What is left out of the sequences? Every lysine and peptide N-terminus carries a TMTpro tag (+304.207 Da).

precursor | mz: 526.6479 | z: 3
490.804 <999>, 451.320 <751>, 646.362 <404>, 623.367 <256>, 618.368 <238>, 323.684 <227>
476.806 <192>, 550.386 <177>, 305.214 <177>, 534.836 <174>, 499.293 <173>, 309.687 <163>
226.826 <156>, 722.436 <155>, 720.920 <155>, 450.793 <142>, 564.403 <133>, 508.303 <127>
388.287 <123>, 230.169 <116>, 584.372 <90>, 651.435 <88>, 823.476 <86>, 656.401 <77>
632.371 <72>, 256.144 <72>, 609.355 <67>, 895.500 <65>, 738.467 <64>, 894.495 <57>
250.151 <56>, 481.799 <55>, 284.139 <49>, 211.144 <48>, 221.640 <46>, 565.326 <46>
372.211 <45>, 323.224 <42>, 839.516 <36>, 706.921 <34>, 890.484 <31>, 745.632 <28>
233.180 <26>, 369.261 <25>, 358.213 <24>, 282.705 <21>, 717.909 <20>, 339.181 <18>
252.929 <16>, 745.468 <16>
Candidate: HGFPIVGDK
P(correct): 0.99
Chemical formula: C61[13C]14H118N14[15N]4O18; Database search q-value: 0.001; From protein: Putative pseudouridine synthase (rluA, Q6MN39); Residues: 175-183; Order not shown by the fragments: G7-D8
Ion assignments: y1 = 451.320, b3 = 646.362, y3 = 623.367, a3 = 618.368, b3^2+ = 323.684, tag ion = 305.214, b2 = 499.293, y4 = 722.436, b2^2+ = 250.151, b1^2+ = 221.640, b4^2+ = 372.211, internal-FPI = 358.213

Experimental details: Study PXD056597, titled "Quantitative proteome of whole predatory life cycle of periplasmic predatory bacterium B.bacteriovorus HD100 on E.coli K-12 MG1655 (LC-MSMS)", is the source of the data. The analysed material came from Bdellovibrio bacteriovorus HD100. The sample: strain: HD100 and K-12 MG1655; material: cell pellet; genotype: wild type; medium: Ca/HEPES buffer. Enzyme used for proteolysis: trypsin. Which instrument? Orbitrap Fusion Lumos.